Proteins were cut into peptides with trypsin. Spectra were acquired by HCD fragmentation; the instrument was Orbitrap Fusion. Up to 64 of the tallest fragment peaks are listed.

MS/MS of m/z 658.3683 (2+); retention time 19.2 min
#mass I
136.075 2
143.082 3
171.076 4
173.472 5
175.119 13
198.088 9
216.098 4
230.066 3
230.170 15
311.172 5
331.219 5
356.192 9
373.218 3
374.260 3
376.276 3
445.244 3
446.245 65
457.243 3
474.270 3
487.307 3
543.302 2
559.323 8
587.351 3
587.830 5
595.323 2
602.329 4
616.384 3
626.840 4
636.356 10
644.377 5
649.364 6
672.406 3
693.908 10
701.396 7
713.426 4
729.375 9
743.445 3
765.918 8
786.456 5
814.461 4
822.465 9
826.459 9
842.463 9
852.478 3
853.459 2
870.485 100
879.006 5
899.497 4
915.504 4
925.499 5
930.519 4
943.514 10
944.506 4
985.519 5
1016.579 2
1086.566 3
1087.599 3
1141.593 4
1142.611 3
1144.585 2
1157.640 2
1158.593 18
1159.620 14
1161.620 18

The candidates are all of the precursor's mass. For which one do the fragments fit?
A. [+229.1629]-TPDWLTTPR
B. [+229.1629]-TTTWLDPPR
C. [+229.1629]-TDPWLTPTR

Candidate C.

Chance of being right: 0.90
Peak annotations: [(175.119, "y1"), (230.170, "intact tag"), (331.219, "b1"), (356.192, "y3-17"), (373.218, "y3"), (446.245, "b2"), (457.243, "y4-17"), (474.270, "y4"), (543.302, "b3"), (587.351, "y5"), (595.323, "int. PWLTP"), (649.364, "p-18^2"), (729.375, "b4"), (842.463, "b5"), (852.478, "y7-18"), (853.459, "y7-17"), (870.485, "y7"), (925.499, "b6-18"), (943.514, "b6"), (985.519, "y8"), (1141.593, "b8")]